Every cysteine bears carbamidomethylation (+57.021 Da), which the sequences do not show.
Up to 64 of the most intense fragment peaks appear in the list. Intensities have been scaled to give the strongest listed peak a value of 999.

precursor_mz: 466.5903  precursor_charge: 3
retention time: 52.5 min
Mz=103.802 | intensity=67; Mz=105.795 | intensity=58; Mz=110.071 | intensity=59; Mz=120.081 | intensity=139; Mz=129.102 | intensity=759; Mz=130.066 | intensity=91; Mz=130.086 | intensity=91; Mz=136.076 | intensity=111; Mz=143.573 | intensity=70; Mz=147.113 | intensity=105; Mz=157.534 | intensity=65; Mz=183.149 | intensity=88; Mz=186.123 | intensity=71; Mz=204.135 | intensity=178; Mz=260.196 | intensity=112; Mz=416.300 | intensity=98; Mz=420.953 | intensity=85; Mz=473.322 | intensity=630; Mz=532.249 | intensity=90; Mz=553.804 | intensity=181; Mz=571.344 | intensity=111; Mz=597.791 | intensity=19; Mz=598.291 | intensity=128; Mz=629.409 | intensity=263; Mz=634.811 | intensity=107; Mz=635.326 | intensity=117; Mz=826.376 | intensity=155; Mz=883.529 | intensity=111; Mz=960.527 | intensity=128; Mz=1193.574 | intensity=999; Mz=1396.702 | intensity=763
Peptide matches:
1. KYFGDGTGVGLRK (confidence 99%)
Molecular formula: C63H100N18O18
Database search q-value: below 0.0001
Labelled peaks: y1 +K = 147.113, y3 +LR = 416.300, y4 +G = 473.322, y6 +GV = 629.409, y11^2 = 553.804, b8 = 826.376, y1-H2O = 129.102, y1-NH3 = 130.086, Imm-F = 120.081, Imm-Y = 136.076

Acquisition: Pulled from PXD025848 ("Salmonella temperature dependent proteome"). Sample from Salmonella enterica subsp. enterica serovar Typhimurium str. 14028S. Late-log cells lysed in 9.3 M urea; DTT reduction, iodoacetamide alkylation, LysC/trypsin digestion; nano-LC on PepMap C18 (50 cm, 180 min gradient) with Q Exactive Plus, data-dependent MS/MS, label-free quantification. Experimental condition: strain: 14028s (NCTC 12023); genotype: wild type; material: whole cell lysate; treatment: growth temperature 20 °C; medium: LB medium. Enzymatic digestion was performed using trypsin.